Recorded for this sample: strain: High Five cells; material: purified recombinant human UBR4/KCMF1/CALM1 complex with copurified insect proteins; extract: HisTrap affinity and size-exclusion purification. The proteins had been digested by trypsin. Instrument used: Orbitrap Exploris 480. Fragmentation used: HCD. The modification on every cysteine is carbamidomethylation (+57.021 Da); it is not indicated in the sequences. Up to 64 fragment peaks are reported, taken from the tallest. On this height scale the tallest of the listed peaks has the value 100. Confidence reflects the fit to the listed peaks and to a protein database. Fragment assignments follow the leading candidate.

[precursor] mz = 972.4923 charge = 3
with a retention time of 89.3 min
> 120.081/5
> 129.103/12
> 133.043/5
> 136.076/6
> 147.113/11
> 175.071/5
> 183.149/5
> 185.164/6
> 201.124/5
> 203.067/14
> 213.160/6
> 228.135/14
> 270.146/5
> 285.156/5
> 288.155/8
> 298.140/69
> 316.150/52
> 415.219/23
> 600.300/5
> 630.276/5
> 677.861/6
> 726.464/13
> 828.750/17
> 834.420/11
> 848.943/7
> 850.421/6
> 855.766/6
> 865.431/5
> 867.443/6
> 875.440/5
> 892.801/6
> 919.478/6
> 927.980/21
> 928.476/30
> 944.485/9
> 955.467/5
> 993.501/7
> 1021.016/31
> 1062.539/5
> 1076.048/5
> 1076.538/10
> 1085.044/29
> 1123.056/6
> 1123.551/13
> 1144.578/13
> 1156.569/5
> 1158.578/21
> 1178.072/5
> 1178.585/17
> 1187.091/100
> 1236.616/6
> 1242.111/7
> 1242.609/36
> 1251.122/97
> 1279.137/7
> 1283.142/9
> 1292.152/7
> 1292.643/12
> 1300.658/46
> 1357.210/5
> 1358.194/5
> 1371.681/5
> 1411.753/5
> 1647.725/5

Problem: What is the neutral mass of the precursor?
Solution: In daltons, 2914.455, from (m/z − 1.00728) × 3.

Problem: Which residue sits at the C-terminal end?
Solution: It is lysine (K).

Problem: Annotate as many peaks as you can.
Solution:
147.113  y1
726.464  y6
1144.578  y9
677.861  y11++
848.943  y14++
927.980  y16++
1021.016  y17++
1085.044  y18++
1158.578  y19++
1187.091  y20++
1251.122  y21++
1300.658  y22++
867.443  y22+++
1357.210  y23++
203.067  b2
316.150  b3
415.219  b4
600.300  b6
129.103  y1-H2O
1076.048  y18-H2O++
1076.538  y18-NH3++
1178.585  y20-NH3++
1242.111  y21-H2O++
1242.609  y21-NH3++
1292.152  y22-NH3++
298.140  b3-H2O
175.071  a2
288.155  a3
185.164  int(IV-CO)
201.124  int(SI)
213.160  int(IV)
228.135  int(VQ)
285.156  int(VQG)
120.081  imm. F
133.043  imm. C(cam)
928.476  y16++ isotope
1292.643  y22-NH3++ isotope

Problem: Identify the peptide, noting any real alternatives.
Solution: DSIVQGFQWGTREGPLCEEPIRNVK, strong, 90%